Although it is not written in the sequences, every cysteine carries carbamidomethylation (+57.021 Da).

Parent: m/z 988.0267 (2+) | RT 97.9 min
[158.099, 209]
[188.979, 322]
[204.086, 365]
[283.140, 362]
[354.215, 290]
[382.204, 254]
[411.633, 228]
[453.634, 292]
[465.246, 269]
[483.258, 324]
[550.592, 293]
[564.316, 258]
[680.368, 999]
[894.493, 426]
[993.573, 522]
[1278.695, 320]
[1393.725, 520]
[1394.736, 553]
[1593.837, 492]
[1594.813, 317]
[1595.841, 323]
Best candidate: GPQVTVDGEVVTLPVATGHV, 90%
Calculated mass: 1974.0422 Da
Error: -1.7 ppm
Intensity explained: 67%
Backbone bonds with an ion: 8 of 19
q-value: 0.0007
Neutral mass: 1974.039 Da
Termini: one end was not made by the enzyme
Interpreted peaks:
- b3, 283.14
- b4, 382.20
- b5-H2O, 465.25
- b5, 483.26
- b6-H2O, 564.32
- y7, 680.37
- y9, 894.49
- y10, 993.57
- y13, 1278.70
- y14, 1393.73
- y14 M+1, 1394.74
- y16, 1593.84

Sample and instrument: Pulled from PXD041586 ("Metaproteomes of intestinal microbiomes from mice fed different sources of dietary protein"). Sample details: strain: C57BL/6J; material: feces; treatment: 20% casein protein diet. Cleaved with trypsin. Setup: Q Exactive HF, HCD.